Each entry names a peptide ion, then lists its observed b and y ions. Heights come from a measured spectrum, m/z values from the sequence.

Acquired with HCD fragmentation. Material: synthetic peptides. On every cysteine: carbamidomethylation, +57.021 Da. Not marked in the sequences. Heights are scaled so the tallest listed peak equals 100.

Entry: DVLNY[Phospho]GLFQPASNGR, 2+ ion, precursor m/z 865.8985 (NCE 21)
175.119;2 (y1)
215.103;2 (b2)
232.140;3 (y2)
328.187;3 (b3)
346.183;2 (y3)
433.215;9 (y4)
442.230;3 (b4)
601.305;100 (y6)
685.259;17 (b5)
702.309;25 (y12^2+)
729.364;34 (y7)
742.281;3 (b6)
758.851;34 (y13^2+)
855.365;14 (b7)
876.432;22 (y8)
989.516;2 (y9)
1002.433;20 (b8)
1046.538;18 (y10)
1130.492;47 (b9)
1289.567;6 (y11)
1403.610;8 (y12)

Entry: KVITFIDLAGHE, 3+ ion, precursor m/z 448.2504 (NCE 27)
148.060;7 (y1)
228.171;2 (b2)
263.635;8 (y5^2+)
285.119;24 (y2)
321.148;2 (y6^2+)
341.255;12 (b3)
342.141;36 (y3)
377.690;3 (y7^2+)
409.245;1 (b7^2+)
413.178;68 (y4)
442.302;11 (b4)
501.305;2 (b9^2+)
526.262;33 (y5)
589.371;100 (b5)
641.289;82 (y6)
702.455;9 (b6)
754.373;6 (y7)
817.482;32 (b7)
930.566;3 (b8)

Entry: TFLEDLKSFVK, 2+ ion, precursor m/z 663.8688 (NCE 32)
147.113;50 (y1)
249.123;100 (b2)
362.207;15 (b3)
480.282;17 (y4)
539.811;51 (y9^2+)
608.377;22 (y5)
613.345;11 (y10^2+)
721.461;24 (y6)
836.488;46 (y7)
965.530;80 (y8)
1078.614;79 (y9)

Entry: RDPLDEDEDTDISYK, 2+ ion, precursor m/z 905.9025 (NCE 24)
147.113;25 (y1)
272.135;87 (b2)
310.176;48 (y2)
397.208;70 (y3)
482.272;7 (b4)
510.292;80 (y4)
593.747;4 (b10^2+)
597.299;84 (b5)
625.319;7 (y5)
651.260;15 (b11^2+)
726.367;49 (y6)
751.318;15 (b13^2+)
841.369;48 (b7)
970.436;42 (y8)
1085.438;65 (b9)
1186.486;7 (b10)
1214.506;65 (y10)
1301.513;100 (b11)
1329.533;5 (y11)
1414.597;49 (b12)
1501.629;34 (b13)
1539.670;58 (y13)
1654.697;6 (y14)
1664.692;28 (b14)

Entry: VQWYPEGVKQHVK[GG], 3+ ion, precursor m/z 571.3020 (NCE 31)
228.134;28 (b2)
261.156;15 (y1)
360.224;9 (y2)
414.214;3 (b3)
455.267;4 (y7^2+)
497.283;5 (y3)
519.788;3 (y8^2+)
568.315;100 (y9^2+)
608.311;1 (b10^2+)
625.342;3 (y4)
649.846;28 (y10^2+)
742.886;25 (y11^2+)
753.437;7 (y5)
806.915;2 (y12^2+)
852.505;1 (y6)
909.526;7 (y7)
1038.569;4 (y8)
1135.622;24 (y9)

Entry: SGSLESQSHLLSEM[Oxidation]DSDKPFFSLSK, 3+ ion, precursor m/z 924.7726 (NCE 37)
145.061;32 (b2)
147.113;31 (y1)
232.093;86 (b3)
234.145;68 (y2)
345.177;10 (b4)
347.229;16 (y3)
434.261;38 (y4)
457.204;4 (b9^2+)
474.219;10 (b5)
477.276;5 (y8^2+)
561.251;3 (b6)
578.306;5 (y10^2+)
581.329;24 (y5)
689.310;2 (b7)
728.398;13 (y6)
776.342;3 (b8)
817.374;3 (y14^2+)
825.451;100 (y7)
913.401;16 (b9)
930.458;3 (y16^2+)
953.545;25 (y8)
998.988;3 (y17^2+)
1026.485;20 (b10)
1042.504;2 (y18^2+)
1068.572;7 (y9)
1106.533;3 (y19^2+)
1139.569;14 (b11)
1150.049;3 (y20^2+)
1155.604;13 (y10)
1226.601;5 (b12)
1270.631;7 (y11)
1355.644;6 (b13)
1617.706;3 (b15)
1633.741;5 (y14)
1746.825;3 (y15)

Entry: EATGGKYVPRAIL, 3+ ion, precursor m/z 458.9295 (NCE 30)
132.102;13 (y1)
201.087;3 (b2)
285.192;8 (y5^2+)
472.324;2 (y4)
480.305;1 (y8^2+)
508.816;2 (y9^2+)
537.327;7 (y10^2+)
569.377;100 (y5)
587.851;14 (y11^2+)
623.369;3 (y12^2+)
668.445;7 (y6)
707.336;2 (b7)
831.509;8 (y7)

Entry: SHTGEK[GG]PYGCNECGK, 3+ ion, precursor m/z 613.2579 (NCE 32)
147.113;5 (y1)
204.134;11 (y2)
225.098;89 (b2)
326.146;17 (b3)
364.165;17 (y3)
377.678;9 (b6^2+)
426.204;4 (b7^2+)
493.208;9 (y4)
507.736;8 (b8^2+)
512.210;14 (b5)
536.246;4 (b9^2+)
542.713;36 (y9^2+)
607.250;26 (y5)
663.782;10 (y10^2+)
754.348;22 (b6)
756.814;3 (y12^2+)
767.281;19 (y6)
807.338;11 (y13^2+)
824.303;100 (y7)
987.366;32 (y8)
1084.419;86 (y9)

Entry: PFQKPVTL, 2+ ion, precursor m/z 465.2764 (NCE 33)
132.102;41 (y1)
233.150;100 (y2)
245.128;59 (b2)
299.671;10 (b5^2+)
332.218;2 (y3)
349.205;9 (b6^2+)
373.187;63 (b3)
399.729;8 (b7^2+)
429.271;96 (y4)
501.282;33 (b4)
557.366;44 (y5)
598.335;12 (b5)
685.424;26 (y6)
697.403;25 (b6)
798.451;10 (b7)
832.493;47 (y7)

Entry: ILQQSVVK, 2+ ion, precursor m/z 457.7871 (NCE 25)
147.113;6 (y1)
227.175;31 (b2)
246.181;5 (y2)
344.703;9 (y6^2+)
345.250;1 (y3)
355.234;4 (b3)
401.245;16 (y7^2+)
432.282;6 (y4)
560.340;18 (y5)
688.399;100 (y6)
801.483;33 (y7)

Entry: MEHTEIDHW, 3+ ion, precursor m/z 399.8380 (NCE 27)
199.578;4 (b3^2+)
205.097;96 (y1)
250.102;8 (b4^2+)
261.090;4 (b2)
285.637;10 (y4^2+)
314.623;8 (b5^2+)
342.156;90 (y2)
398.149;47 (b3)
400.682;6 (y6^2+)
457.183;100 (y3)
469.212;63 (y7^2+)
497.208;10 (b8^2+)
499.197;12 (b4)
533.733;100 (y8^2+)
570.267;98 (y4)
628.240;16 (b5)
699.310;39 (y5)
741.324;4 (b6)
800.357;82 (y6)
856.351;18 (b7)

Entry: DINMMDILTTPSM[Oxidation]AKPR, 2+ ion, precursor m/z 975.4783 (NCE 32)
175.119;4 (y1)
229.118;23 (b2)
272.172;20 (y2)
343.161;100 (b3)
400.267;7 (y3)
471.304;6 (y4)
474.202;40 (b4)
502.763;3 (y9^2+)
605.242;15 (b5)
615.847;3 (y11^2+)
673.361;2 (y12^2+)
705.371;2 (y6)
720.269;29 (b6)
738.881;2 (y13^2+)
802.424;58 (y7)
804.401;3 (y14^2+)
833.353;17 (b7)
861.423;5 (y15^2+)
903.472;37 (y8)
917.965;2 (y16^2+)
946.437;6 (b8)
1004.519;77 (y9)
1047.485;3 (b9)
1117.603;70 (y10)
1230.688;21 (y11)
1345.714;37 (y12)
1476.755;23 (y13)
1607.795;4 (y14)